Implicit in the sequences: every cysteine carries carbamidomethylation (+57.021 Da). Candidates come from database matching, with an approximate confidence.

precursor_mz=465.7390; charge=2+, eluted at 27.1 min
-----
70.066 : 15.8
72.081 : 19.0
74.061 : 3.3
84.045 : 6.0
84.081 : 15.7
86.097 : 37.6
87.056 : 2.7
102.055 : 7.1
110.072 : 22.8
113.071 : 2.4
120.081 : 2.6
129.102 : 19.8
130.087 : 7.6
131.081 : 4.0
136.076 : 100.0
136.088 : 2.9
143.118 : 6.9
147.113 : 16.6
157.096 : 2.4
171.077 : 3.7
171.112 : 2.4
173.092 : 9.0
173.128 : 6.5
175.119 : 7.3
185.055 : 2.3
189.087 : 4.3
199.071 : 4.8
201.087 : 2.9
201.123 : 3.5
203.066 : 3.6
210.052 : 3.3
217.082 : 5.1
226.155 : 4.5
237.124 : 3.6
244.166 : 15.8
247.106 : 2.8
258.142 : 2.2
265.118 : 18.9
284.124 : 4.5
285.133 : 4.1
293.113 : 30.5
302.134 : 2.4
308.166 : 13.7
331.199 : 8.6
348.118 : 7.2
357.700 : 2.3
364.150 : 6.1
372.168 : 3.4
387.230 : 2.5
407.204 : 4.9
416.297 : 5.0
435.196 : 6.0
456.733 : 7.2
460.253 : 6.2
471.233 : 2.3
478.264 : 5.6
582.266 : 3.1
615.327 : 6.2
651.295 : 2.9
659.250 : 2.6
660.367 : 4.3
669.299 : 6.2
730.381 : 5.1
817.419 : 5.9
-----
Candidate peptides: {"ESVHFSPK": 0.99}
Modifications: none
Molecular formula: C42H63N11O13
Precursor error: +3.0 ppm
Matched intensity: 43%
Protein: Large ribosomal subunit protein uL22m (mrpl-22, Q9XX18)
Protein positions: 123-130
Organism: Caenorhabditis elegans
Observed mass: 929.463 Da
Order taken from the database: E1-S2
Explained peaks:
147.113 y1
244.166 y2
331.199 y3
478.264 y4
615.327 y5
308.166 y5^2
357.700 y6^2
217.082 b2
129.102 y1-H2O
130.087 y1-NH3
226.155 y2-H2O
460.253 y4-H2O
199.071 b2-H2O
435.196 b4-H2O
582.266 b5-H2O
669.299 b6-H2O
102.055 a1
189.087 a2
456.733 precursor-H2O^2
372.168 int. HFS
471.233 int. SVHF
70.066 imm. P
72.081 imm. V
84.045 imm. E-H2O
84.081 imm. K-NH3
110.072 imm. H
120.081 imm. F

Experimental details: Species in the dataset: Caenorhabditis elegans and Homo sapiens. The protein sample was treated with trypsin for digestion. How were the spectra acquired? On Q Exactive HF, using HCD.